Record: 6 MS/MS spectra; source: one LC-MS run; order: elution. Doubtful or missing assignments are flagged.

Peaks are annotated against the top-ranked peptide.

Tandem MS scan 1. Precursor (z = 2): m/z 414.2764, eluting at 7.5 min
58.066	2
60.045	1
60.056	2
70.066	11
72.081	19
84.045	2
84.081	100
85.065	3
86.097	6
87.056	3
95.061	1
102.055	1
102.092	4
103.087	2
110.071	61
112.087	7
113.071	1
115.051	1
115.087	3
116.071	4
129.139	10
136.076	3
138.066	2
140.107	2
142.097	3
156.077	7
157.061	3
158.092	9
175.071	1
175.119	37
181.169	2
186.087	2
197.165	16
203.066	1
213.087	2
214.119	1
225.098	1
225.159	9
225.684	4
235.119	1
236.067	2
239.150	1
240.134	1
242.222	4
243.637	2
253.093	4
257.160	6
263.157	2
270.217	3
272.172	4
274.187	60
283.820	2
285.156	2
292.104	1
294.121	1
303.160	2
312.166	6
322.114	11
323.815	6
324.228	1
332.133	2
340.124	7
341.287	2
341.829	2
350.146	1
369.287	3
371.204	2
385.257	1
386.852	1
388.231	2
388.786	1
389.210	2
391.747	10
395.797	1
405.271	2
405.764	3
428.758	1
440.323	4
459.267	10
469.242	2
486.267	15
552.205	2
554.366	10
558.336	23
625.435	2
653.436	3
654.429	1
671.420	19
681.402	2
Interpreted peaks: 175.119: y1 +R; 274.187: y2 +V; 388.231: y3 +N; 459.267: y4 +A; 558.336: y5 +V; 671.420: y6 +L; 270.217: b2 +(me2)-KL; 369.287: b3 +V; 440.323: b4 +A; 554.366: b5 +N; 653.436: b6 +V; 158.092: y1-NH3; 257.160: y2-NH3; 371.204: y3-NH3; 129.139: a1; 242.222: a2; 341.287: a3; 625.435: a6; 405.271: prec-H2O(2+); 405.764: prec-NH3(2+); 285.156: int(VAN); 72.081: imm V; 84.081: imm K-NH3; 86.097: imm L/I; 87.056: imm N; 112.087: imm R-NH3
Ranking:
1. (me2)-KLVANVR	good, 85%
2. K(me2)LVANVR	speculative, 5%
The fragments leave the site open.
Mods: dimethylation on the N-terminus | Molecular formula: C37H70N12O9 | Monoisotopic mass: 826.5389 Da | Precursor error: -0.8 ppm | Cleavages seen: 6 of 6 | Protein match: Long-chain fatty acid transport protein 5 (Slc27a5, Q4LDG0) | Order not shown by the fragments: none

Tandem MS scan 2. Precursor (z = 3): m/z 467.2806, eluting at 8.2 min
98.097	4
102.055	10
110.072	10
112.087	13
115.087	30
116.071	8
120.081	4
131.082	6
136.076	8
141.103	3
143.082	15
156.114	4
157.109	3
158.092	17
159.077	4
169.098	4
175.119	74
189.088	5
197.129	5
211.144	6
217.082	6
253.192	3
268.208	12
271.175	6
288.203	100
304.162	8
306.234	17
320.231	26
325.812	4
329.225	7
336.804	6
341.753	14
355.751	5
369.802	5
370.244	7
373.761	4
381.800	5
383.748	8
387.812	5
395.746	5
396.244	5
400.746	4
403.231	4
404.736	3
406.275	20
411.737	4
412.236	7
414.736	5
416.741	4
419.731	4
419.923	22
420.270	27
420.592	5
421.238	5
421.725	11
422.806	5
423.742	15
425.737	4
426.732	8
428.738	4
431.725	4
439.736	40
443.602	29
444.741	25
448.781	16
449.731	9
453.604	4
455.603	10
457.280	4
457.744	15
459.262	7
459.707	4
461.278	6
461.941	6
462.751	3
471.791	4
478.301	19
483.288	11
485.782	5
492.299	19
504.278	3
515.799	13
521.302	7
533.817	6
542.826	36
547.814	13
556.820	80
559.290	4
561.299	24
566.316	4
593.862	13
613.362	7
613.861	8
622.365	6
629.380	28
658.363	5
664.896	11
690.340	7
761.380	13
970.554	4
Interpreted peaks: 175.119: y1 +R; 288.203: y2 +I; 504.278: y4 +SE; 561.299: y5 +G; 690.340: y6 +E; 761.380: y7 +A; 459.262: y8(2+) +K(me2); 515.799: y9(2+) +L; 593.862: y10(2+) +K(me2); 396.244: y10(3+); 629.380: y11(2+) +A; 419.923: y11(3+); 664.896: y12(2+) +A; 443.602: y12(3+); 143.082: b2 +AA; 370.244: b4 +AK(me2); 320.231: b6(2+) +LK(me2); 355.751: b7(2+) +A; 420.270: b8(2+) +E; 448.781: b9(2+) +G; 492.299: b10(2+) +S; 556.820: b11(2+) +E; 613.362: b12(2+) +I; 157.109: y1-H2O; 158.092: y1-NH3; 271.175: y2-NH3; 483.288: b10-H2O(2+); 547.814: b11-H2O(2+); 115.087: a2; 461.278: prec-H2O(3+); 189.088: int(SE-CO); 217.082: int(SE); 102.055: imm E; 112.087: imm R-NH3; 613.861: b12(2+) M+1
Ranking:
1. AAAK(me2)LK(me2)AEGSEIR	good, 90%
Mods: dimethylation on K4 and dimethylation on K6 | Molecular formula: C61H110N18O19 | Monoisotopic mass: 1398.8195 Da | Precursor error: +0.4 ppm | Cleavages seen: 12 of 12 | Protein match: Protein disulfide-isomerase (P4hb, P09103) | Order not shown by the fragments: none

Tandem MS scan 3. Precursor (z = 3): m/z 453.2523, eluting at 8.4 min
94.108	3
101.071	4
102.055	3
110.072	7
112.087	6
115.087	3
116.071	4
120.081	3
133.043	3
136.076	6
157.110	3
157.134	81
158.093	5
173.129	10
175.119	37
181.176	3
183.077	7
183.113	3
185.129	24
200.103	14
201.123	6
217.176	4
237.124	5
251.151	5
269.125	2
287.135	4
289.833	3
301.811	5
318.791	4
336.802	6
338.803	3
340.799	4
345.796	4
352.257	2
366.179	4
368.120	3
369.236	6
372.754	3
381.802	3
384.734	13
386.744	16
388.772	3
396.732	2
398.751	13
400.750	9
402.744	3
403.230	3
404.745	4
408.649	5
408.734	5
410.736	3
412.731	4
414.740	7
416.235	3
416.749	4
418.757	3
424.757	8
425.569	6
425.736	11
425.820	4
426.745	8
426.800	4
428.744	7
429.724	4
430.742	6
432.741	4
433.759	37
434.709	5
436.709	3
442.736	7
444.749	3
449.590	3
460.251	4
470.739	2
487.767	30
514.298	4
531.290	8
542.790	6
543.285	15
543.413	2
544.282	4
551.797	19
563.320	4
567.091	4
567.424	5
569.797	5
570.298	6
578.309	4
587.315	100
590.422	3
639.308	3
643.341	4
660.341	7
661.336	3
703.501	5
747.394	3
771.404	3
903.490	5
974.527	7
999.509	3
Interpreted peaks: 175.119: y1 +R; 403.230: y3 +VE; 460.251: y4 +G; 531.290: y5 +A; 408.734: y7(2+) +K(me2)E; 903.490: y8 +S; 974.527: y9 +A; 487.767: y9(2+); 551.797: y10(2+) +Q; 587.315: y11(2+) +A; 185.129: b2 +AI; 157.110: y1-H2O; 158.093: y1-NH3; 287.135: y2-NH3; 542.790: y10-H2O(2+); 543.285: y10-NH3(2+); 578.309: y11-H2O(2+); 157.134: a2; 200.103: int(AQ); 101.071: imm Q; 102.055: imm E; 112.087: imm R-NH3
Ranking:
1. AIAQASK(me2)EAGVER	good, 90%
Mods: dimethylation on K7 | Molecular formula: C57H100N18O20 | Monoisotopic mass: 1356.7361 Da | Precursor error: -0.8 ppm | Cleavages seen: 9 of 12 | Protein match: NADH dehydrogenase [ubiquinone] 1 alpha subcomplex subunit 9, mitochondrial (Ndufa9, Q9DC69) | Order not shown by the fragments: A1-I2, K7-E8, V11-E12

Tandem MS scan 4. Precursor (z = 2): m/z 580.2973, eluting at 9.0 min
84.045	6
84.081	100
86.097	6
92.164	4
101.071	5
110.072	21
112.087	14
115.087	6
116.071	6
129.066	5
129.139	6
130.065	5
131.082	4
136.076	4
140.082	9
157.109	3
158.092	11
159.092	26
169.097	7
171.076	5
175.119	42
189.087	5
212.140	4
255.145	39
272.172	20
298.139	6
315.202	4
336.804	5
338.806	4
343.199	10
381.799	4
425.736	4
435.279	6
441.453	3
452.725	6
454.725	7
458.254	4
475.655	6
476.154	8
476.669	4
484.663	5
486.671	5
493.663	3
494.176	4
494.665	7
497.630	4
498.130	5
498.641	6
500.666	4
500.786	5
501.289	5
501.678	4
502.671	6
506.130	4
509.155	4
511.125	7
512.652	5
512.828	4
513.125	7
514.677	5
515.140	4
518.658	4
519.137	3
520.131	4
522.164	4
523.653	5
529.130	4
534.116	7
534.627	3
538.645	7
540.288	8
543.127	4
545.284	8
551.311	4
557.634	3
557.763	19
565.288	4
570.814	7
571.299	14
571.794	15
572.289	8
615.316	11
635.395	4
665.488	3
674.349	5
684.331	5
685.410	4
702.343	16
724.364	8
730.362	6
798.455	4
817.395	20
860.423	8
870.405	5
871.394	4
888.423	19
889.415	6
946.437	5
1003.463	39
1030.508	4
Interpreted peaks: 175.119: y1 +R; 272.172: y2 +P; 458.254: y3 +W; 545.284: y4 +S; 730.362: y6 +GQ; 817.395: y7 +S; 946.437: y8 +E; 1003.463: y9 +G; 343.199: b3 +(me2)-KGE; 615.316: b6 +SGQ; 702.343: b7 +S; 888.423: b8 +W; 157.109: y1-H2O; 158.092: y1-NH3; 255.145: y2-NH3; 684.331: b7-H2O; 870.405: b8-H2O; 871.394: b8-NH3; 129.139: a1; 315.202: a3; 674.349: a7; 860.423: a8; 571.299: prec-H2O(2+); 571.794: prec-NH3(2+); 84.045: imm E-H2O; 84.081: imm K-NH3; 101.071: imm Q; 112.087: imm R-NH3; 159.092: imm W
Ranking:
1. (me2)-KGESGQSWPR	fair, 80%
2. K(me2)GESGQSWPR	speculative, 5%
The fragments leave the site open.
Protein match: Prostaglandin E synthase 3 (Ptges3, Q9R0Q7)

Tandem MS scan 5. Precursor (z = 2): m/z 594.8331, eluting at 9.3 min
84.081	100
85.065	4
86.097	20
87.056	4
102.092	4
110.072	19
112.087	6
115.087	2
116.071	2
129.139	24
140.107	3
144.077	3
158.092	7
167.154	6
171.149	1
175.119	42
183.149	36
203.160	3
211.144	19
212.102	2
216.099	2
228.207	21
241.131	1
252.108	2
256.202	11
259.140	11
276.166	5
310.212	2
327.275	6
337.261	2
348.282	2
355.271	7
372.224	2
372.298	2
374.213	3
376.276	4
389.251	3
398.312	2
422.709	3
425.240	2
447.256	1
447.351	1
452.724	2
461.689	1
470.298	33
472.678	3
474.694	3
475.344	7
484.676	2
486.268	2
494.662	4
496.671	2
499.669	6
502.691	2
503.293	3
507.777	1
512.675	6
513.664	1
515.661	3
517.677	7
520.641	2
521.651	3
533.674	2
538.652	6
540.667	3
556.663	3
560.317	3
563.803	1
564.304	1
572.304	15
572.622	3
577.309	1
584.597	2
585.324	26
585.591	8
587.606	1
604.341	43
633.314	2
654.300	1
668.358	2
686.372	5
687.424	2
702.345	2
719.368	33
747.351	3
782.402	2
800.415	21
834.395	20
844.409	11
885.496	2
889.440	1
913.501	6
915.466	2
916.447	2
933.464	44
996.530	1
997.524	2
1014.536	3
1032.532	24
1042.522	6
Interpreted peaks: 175.119: y1 +R; 276.166: y2 +T; 389.251: y3 +I; 503.293: y4 +N; 604.341: y5 +T; 719.368: y6 +D; 834.395: y7 +D; 933.464: y8 +V; 1032.532: y9 +V; 256.202: b2 +(me2)-KV; 355.271: b3 +V; 470.298: b4 +D; 585.324: b5 +D; 686.372: b6 +T; 800.415: b7 +N; 913.501: b8 +I; 507.777: b9(2+) +T; 158.092: y1-NH3; 259.140: y2-NH3; 372.224: y3-NH3; 486.268: y4-NH3; 702.345: y6-NH3; 337.261: b3-H2O; 668.358: b6-H2O; 782.402: b7-H2O; 996.530: b9-H2O; 997.524: b9-NH3; 129.139: a1; 228.207: a2; 327.275: a3; 216.099: int(TN); 84.081: imm K-NH3; 86.097: imm L/I; 87.056: imm N; 112.087: imm R-NH3
Ranking:
1. (me2)-KVVDDTNITR	good, 85%
Mods: dimethylation on the N-terminus | Molecular formula: C50H89N15O18 | Monoisotopic mass: 1187.6510 Da | Precursor error: +0.5 ppm | Cleavages seen: 9 of 9 | Protein match: Keratin, type I cytoskeletal 18 (Krt18, P05784) | Order not shown by the fragments: none

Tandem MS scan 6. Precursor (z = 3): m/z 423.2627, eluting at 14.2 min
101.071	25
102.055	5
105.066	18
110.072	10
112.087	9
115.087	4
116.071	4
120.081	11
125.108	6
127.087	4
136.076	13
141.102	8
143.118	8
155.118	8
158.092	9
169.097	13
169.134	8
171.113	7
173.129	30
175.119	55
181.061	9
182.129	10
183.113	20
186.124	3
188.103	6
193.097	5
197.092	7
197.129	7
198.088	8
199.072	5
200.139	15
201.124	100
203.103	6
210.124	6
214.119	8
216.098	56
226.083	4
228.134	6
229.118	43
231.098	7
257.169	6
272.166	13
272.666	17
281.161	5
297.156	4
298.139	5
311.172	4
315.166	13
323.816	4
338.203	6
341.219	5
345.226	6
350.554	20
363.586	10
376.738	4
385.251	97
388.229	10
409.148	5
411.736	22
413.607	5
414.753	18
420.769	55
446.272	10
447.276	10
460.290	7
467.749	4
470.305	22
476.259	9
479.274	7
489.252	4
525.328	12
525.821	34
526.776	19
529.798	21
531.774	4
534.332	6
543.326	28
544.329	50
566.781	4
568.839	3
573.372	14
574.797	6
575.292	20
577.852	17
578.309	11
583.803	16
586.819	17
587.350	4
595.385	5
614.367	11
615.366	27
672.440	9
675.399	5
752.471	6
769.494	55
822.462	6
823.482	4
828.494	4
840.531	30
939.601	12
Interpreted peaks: 175.119: y1 +R; 460.290: y3 +K(me2)E; 573.372: y4 +L; 672.440: y5 +V; 769.494: y6 +P; 385.251: y6(2+); 840.531: y7 +A; 420.769: y7(2+); 939.601: y8 +V; 470.305: y8(2+); 534.332: y9(2+) +Q; 577.852: y10(2+) +S; 201.124: b2 +LS; 158.092: y1-NH3; 752.471: y6-NH3; 376.738: y6-NH3(2+); 525.328: y9-H2O(2+); 525.821: y9-NH3(2+); 568.839: y10-H2O(2+); 183.113: b2-H2O; 311.172: b3-H2O; 173.129: a2; 141.102: int(AP-CO); 143.118: int(VA-CO); 169.097: int(AP); 169.134: int(PV-CO); 171.113: int(VA); 188.103: int(SQ-CO); 197.129: int(PV); 198.088: int(SQ-H2O); 200.139: int(QV-CO); 216.098: int(SQ); 228.134: int(QV); 297.156: int(SQV-H2O); 315.166: int(SQV); 595.385: int(PVLK(me2)E); 101.071: imm Q; 102.055: imm E; 112.087: imm R-NH3
Ranking:
1. LSQVAPVLK(me2)ER	fair, 80%

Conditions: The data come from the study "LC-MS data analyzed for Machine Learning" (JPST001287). Organism: Mus musculus. Method study using machine learning to classify true peptide chromatographic peaks versus noise in LC-MS/MS data. Tryptic digests of a single mouse liver were analysed unlabelled for algorithm training and evaluation, and as a 1:1 mixture of light and heavy dimethyl-labelled peptides for a quantitative test. Sample details: strain: C57BL/6; material: liver; health: healthy adult male; extract: tryptic and Lys-C peptides; mix: light and heavy dimethyl-labelled liver digest 1:1. Peptides were produced with trypsin as the protease. Run on Q Exactive.